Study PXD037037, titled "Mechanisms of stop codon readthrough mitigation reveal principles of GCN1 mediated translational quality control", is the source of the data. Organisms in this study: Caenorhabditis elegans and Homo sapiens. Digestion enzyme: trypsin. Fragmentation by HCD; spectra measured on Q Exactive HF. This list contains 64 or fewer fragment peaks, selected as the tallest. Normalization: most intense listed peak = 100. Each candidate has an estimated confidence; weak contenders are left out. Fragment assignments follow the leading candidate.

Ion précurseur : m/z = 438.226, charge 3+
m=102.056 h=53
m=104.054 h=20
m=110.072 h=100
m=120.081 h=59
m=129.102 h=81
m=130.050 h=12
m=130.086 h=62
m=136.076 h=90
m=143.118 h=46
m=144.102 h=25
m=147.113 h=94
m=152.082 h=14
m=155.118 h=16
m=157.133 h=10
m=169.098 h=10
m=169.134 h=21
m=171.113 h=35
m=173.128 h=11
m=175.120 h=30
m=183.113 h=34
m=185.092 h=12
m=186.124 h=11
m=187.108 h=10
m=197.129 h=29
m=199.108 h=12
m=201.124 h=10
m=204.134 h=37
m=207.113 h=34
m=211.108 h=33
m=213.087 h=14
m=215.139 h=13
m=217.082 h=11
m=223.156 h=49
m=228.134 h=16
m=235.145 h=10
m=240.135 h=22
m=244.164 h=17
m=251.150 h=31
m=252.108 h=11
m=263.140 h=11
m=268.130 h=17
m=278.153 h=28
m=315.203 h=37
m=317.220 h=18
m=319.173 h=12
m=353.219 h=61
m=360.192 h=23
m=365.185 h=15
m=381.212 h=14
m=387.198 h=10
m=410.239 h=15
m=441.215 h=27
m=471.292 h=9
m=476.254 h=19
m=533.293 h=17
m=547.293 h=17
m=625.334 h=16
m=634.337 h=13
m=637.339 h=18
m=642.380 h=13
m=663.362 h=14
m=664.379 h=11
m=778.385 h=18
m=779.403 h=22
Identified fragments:
mz,ion
147.113,y1
136.076,immonium Y
129.102,y1-H2O
130.086,y1-NH3
120.081,immonium F
102.056,immonium E
278.153,y2
441.215,y3
360.192,PVY internal
104.054,immonium M
476.254,b4
637.339,y5
547.293,b5
319.173,y5++
387.198,b7++
Proposed sequence: KFEAAEPVYMK, 0.99
Explained intensity: 37%
Cleavages seen: 7 of 10
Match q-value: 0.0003
From protein: Probable Hsp90 co-chaperone cdc37 (cdc-37, O02108)
Precursor neutral mass: 1311.656 Da